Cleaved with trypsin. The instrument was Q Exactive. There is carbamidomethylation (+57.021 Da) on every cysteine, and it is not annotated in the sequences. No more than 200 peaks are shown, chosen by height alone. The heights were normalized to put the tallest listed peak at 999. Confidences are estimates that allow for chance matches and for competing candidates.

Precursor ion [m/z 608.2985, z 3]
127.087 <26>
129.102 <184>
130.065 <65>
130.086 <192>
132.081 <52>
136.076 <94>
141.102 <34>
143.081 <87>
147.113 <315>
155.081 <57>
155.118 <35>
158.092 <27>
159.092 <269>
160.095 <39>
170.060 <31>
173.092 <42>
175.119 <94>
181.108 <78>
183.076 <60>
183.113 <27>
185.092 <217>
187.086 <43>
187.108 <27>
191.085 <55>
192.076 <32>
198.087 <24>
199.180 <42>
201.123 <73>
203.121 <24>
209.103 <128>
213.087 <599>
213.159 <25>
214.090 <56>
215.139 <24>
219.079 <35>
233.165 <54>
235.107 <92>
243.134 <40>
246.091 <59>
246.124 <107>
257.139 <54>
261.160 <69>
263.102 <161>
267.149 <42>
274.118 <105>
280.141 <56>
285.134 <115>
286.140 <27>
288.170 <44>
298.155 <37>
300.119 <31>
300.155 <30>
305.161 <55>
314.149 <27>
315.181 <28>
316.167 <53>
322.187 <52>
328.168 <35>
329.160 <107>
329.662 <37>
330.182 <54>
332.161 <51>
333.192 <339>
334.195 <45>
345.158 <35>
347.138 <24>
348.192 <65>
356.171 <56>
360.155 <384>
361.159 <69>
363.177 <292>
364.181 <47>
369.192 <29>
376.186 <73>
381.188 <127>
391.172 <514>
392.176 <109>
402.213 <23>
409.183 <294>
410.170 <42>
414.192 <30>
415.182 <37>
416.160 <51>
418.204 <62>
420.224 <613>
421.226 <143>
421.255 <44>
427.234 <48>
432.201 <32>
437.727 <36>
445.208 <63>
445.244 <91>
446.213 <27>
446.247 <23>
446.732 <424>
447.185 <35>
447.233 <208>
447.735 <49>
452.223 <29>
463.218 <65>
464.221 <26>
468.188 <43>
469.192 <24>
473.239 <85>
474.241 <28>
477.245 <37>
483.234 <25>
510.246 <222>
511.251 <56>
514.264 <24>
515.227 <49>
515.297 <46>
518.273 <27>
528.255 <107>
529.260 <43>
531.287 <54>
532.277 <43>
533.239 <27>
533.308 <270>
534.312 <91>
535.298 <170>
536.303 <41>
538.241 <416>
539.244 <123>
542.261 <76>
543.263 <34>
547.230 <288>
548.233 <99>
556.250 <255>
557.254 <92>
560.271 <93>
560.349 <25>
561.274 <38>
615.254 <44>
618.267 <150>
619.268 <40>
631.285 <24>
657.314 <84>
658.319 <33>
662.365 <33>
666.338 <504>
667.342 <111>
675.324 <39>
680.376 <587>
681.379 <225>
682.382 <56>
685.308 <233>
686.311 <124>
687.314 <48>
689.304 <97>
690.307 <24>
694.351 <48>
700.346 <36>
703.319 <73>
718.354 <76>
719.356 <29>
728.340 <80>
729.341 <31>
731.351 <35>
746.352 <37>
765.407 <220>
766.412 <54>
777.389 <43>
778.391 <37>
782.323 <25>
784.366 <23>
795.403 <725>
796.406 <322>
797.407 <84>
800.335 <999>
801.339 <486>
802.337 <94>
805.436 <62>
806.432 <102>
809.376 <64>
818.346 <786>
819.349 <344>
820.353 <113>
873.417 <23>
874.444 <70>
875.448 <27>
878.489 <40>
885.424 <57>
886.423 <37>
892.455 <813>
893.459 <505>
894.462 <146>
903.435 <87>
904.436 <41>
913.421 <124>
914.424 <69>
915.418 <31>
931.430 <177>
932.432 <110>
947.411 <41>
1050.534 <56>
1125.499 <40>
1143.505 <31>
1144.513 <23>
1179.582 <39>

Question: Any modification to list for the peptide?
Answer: No.

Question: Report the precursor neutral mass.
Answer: Mass (neutral) 1821.874 Da, computed as (m/z − 1.00728) × 3.

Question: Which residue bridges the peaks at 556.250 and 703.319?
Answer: The distance between the peaks is 147.069, which fits the residue mass of phenylalanine (F), 147.068.

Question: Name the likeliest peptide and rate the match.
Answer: EAAHFFDLPDFLSWK, 99%

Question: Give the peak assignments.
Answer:
- y1-H2O, 129.10
- y1-NH3, 130.09
- AA internal, 143.08
- y1, 147.11
- immonium W, 159.09
- immonium W isotope, 160.10
- a2, 173.09
- AH-CO internal, 181.11
- b2-H2O, 183.08
- LS-H2O internal, 183.11
- PD-CO internal, 185.09
- LS internal, 201.12
- AH internal, 209.10
- PD internal, 213.09
- PD internal isotope, 214.09
- FL-CO internal, 233.17
- FD-CO internal, 235.11
- SW-CO internal, 246.12
- HF-CO internal, 257.14
- FL internal, 261.16
- FD internal, 263.10
- SW internal, 274.12
- AAH internal, 280.14
- HF internal, 285.13
- HF internal isotope, 286.14
- y2-H2O, 315.18
- y2-NH3, 316.17
- FLS-H2O internal, 330.18
- y2, 333.19
- y2 isotope, 334.20
- FLS internal, 348.19
- AHF internal, 356.17
- PDF internal, 360.16
- PDF internal isotope, 361.16
- FDL internal, 376.19
- a4, 381.19
- b4-H2O, 391.17
- b4-H2O isotope, 392.18
- y3-H2O, 402.21
- b4, 409.18
- FFD internal, 410.17
- y3, 420.22
- y3 isotope, 421.23
- HFF internal, 432.20
- y7-H2O 2+, 437.73
- y7 2+, 446.73
- y7 2+ isotope, 447.23
- y7 2+ 2nd isotope, 447.74
- DFLS internal, 463.22
- DFLS internal isotope, 464.22
- FDLP internal, 473.24
- FDLP internal isotope, 474.24
- y4-H2O, 515.30
- a5, 528.26
- a5 isotope, 529.26
- y4, 533.31
- y4 isotope, 534.31
- b5-H2O, 538.24
- b5-H2O isotope, 539.24
- HFFD internal, 547.23
- HFFD internal isotope, 548.23
- b5, 556.25
- b5 isotope, 557.25
- PDFLS internal, 560.27
- PDFLS internal isotope, 561.27
- y5-H2O, 662.37
- a6, 675.32
- y5, 680.38
- y5 isotope, 681.38
- y5 2nd isotope, 682.38
- b6-H2O, 685.31
- b6-H2O isotope, 686.31
- b6-H2O 2nd isotope, 687.31
- b6, 703.32
- PDFLSW internal, 746.35
- y6-H2O, 777.39
- y6-H2O isotope, 778.39
- y6, 795.40
- y6 isotope, 796.41
- y6 2nd isotope, 797.41
- b7-H2O, 800.34
- b7-H2O isotope, 801.34
- b7-H2O 2nd isotope, 802.34
- b7, 818.35
- b7 isotope, 819.35
- b7 2nd isotope, 820.35
- y7-H2O, 874.44
- y7-H2O isotope, 875.45
- y7, 892.46
- y7 isotope, 893.46
- y7 2nd isotope, 894.46
- a8, 903.44
- a8 isotope, 904.44
- b8-H2O, 913.42
- b8-H2O isotope, 914.42
- b8, 931.43
- b8 isotope, 932.43
- b10-H2O, 1125.50
- b10, 1143.51
- b10 isotope, 1144.51

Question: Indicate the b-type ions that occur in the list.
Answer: b4, b5, b6, b7, b8 and b10.

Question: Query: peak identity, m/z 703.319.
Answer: m/z 703.319 = b6; the first 6 residues (EAAHFF), charge 1+.

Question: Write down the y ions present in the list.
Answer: y1, y2, y3, y4, y5, y6 and y7.